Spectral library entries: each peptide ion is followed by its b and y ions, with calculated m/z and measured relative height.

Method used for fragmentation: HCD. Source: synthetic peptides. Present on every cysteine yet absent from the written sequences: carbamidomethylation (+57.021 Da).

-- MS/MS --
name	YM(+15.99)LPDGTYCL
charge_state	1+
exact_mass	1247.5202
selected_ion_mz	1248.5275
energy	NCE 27
|m/z|интенсивность|отнесение|
|-----|-----|-----|
|292.133|4|y2|
|311.106|15|b2|
|424.190|10|b3|
|455.196|4|y3|
|556.244|1|y4|
|613.265|3|y5|
|636.270|4|b5|
|693.291|4|b6|
|794.339|9|b7|
|825.345|100|y7|
|938.429|38|y8|
|957.402|9|b8|
|1117.433|5|b9|

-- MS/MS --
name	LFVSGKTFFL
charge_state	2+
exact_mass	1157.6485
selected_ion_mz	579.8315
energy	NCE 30
|m/z|интенсивность|отнесение|
|-----|-----|-----|
|132.102|10|y1|
|261.160|100|b2|
|279.170|13|y2|
|360.228|6|b3|
|400.221|1|y7^2+|
|426.239|1|y3|
|440.750|1|b8^2+|
|447.260|2|b4|
|449.755|1|y8^2+|
|514.284|1|b9^2+|
|527.286|1|y4|
|655.381|3|y5|
|712.403|14|y6|
|733.424|2|b7|
|799.435|39|y7|
|880.493|8|b8|
|898.503|36|y8|
|1027.561|2|b9|
|1045.572|4|y9|

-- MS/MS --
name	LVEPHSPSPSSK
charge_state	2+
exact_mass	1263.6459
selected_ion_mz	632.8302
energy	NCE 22
|m/z|интенсивность|отнесение|
|-----|-----|-----|
|147.113|6|y1|
|213.160|42|b2|
|234.145|4|y2|
|342.202|34|b3|
|413.706|9|y8^2+|
|418.230|10|y4|
|462.233|100|y9^2+|
|526.754|69|y10^2+|
|576.314|17|b5|
|602.314|21|y6|
|663.346|15|b6|
|689.346|18|y7|
|826.405|3|y8|
|847.431|4|b8|
|923.458|67|y9|
|1052.501|20|y10|

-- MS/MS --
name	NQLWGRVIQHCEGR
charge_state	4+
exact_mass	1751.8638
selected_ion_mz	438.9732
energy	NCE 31
|m/z|интенсивность|отнесение|
|-----|-----|-----|
|175.119|4|y1|
|232.140|11|y2|
|243.109|10|b2|
|261.110|4|y4^2+|
|329.640|12|y5^2+|
|356.193|2|b3|
|361.183|11|y3|
|385.533|1|y9^3+|
|404.540|49|y10^3+|
|450.211|1|y7^2+|
|466.567|100|y11^3+|
|499.745|3|y8^2+|
|504.261|35|y12^3+|
|507.918|6|b12^3+|
|521.214|37|y4|
|606.307|30|y10^2+|
|658.273|19|y5|
|699.346|37|y11^2+|
|755.888|1|y12^2+|
|761.373|4|b12^2+|
|786.331|3|y6|

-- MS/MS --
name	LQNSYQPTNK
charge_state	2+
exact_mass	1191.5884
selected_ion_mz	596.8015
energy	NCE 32
|m/z|интенсивность|отнесение|
|-----|-----|-----|
|147.113|4|y1|
|242.150|42|b2|
|261.156|12|y2|
|356.193|5|b3|
|362.203|6|y3|
|443.225|4|b4|
|459.256|100|y4|
|540.259|2|y9^2+|
|587.315|7|y5|
|606.288|2|b5|
|734.347|1|b6|
|750.378|12|y6|
|837.410|17|y7|
|951.453|55|y8|
|1079.512|2|y9|

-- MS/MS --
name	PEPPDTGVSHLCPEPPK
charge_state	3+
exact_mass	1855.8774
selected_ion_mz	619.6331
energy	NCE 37
|m/z|интенсивность|отнесение|
|-----|-----|-----|
|147.113|26|y1|
|171.113|5|y3^2+|
|227.103|30|b2|
|244.166|43|y2|
|324.155|13|b3|
|341.218|100|y3|
|645.793|23|b12^2+|
|694.319|4|b13^2+|
|727.344|5|y6|
|767.372|7|y14^2+|
|815.898|13|y15^2+|
|840.428|7|y7|
|1064.519|12|y9|
|1290.578|7|b12|

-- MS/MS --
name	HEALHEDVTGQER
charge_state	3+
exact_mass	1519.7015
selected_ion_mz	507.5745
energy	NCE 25
|m/z|интенсивность|отнесение|
|-----|-----|-----|
|175.119|8|y1|
|267.109|10|b2|
|294.648|41|b5^2+|
|295.648|3|y5^2+|
|304.162|2|y2|
|338.146|1|b3|
|359.169|43|b6^2+|
|416.683|100|b7^2+|
|432.220|4|y3|
|451.230|17|b4|
|466.217|47|b8^2+|
|467.217|8|y8^2+|
|489.242|36|y4|
|516.741|22|b9^2+|
|535.747|12|y9^2+|
|545.252|1|b10^2+|
|588.289|16|b5|
|590.289|66|y5|
|592.289|4|y10^2+|
|609.281|2|b11^2+|
|627.807|19|y11^2+|
|673.802|5|b12^2+|
|689.358|26|y6|
|692.329|37|y12^2+|
|717.331|1|b6|
|804.385|42|y7|
|832.358|2|b7|
|931.427|2|b8|
|933.427|24|y8|

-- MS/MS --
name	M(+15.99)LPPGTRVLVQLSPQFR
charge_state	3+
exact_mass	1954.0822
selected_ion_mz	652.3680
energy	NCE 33
|m/z|интенсивность|отнесение|
|-----|-----|-----|
|175.119|4|y1|
|261.127|7|b2|
|274.153|2|y4^2+|
|317.669|1|y5^2+|
|322.187|1|y2|
|358.180|2|b3|
|450.246|1|y3|
|491.281|1|b9^2+|
|547.299|8|y4|
|604.845|1|b11^2+|
|634.331|8|y5|
|671.901|1|y11^2+|
|722.425|1|y12^2+|
|747.415|5|y6|
|750.936|6|y13^2+|
|799.462|59|y14^2+|
|817.458|1|b15^2+|
|847.989|100|y15^2+|
|875.473|4|y7|
|904.531|1|y16^2+|
|974.542|2|y8|
|981.555|1|b9|
|1080.623|1|b10|
|1087.626|1|y9|
|1186.694|1|y10|